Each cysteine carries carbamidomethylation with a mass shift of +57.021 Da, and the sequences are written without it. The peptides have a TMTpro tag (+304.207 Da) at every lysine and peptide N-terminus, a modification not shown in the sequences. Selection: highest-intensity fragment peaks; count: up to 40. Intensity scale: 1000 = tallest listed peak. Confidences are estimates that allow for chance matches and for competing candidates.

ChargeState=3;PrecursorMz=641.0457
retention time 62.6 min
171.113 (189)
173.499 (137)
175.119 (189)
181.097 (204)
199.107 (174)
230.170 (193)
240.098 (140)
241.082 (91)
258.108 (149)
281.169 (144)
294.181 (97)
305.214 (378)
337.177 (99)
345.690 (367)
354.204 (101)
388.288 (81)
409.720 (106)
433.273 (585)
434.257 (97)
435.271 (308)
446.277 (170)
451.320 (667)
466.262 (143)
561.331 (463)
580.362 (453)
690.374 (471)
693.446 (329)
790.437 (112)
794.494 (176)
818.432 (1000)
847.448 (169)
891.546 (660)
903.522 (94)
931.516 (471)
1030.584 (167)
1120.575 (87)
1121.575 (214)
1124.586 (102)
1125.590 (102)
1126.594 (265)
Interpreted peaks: 171.113 -> internal-PT-CO | 181.097 -> internal-PT-H2O | 199.107 -> internal-PT | 240.098 -> internal-QE-H2O | 258.108 -> internal-QE | 305.214 -> tag ion | 433.273 -> b1 | 446.277 -> y5++ | 451.320 -> y1 | 561.331 -> b2 | 580.362 -> y2 | 690.374 -> b3 | 693.446 -> y3 | 790.437 -> a4 | 794.494 -> y4 | 818.432 -> b4 | 891.546 -> y5 | 903.522 -> a5 | 931.516 -> b5 | 1030.584 -> b6
Candidate: QQEQLVPTLEK, probability 99%
Chemical formula: C73[13C]14H147N17[15N]4O26 | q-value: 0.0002 | Source protein: Fatty acid synthase (Fasn, P12785) | Position in protein: 1107-1117 | Protein's organism: Rattus norvegicus

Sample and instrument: The sample under study is from Rattus norvegicus. Sample details: material: whole brain. The proteins underwent trypsin digestion. Tandem mass spectra were obtained on Orbitrap Fusion by means of HCD fragmentation.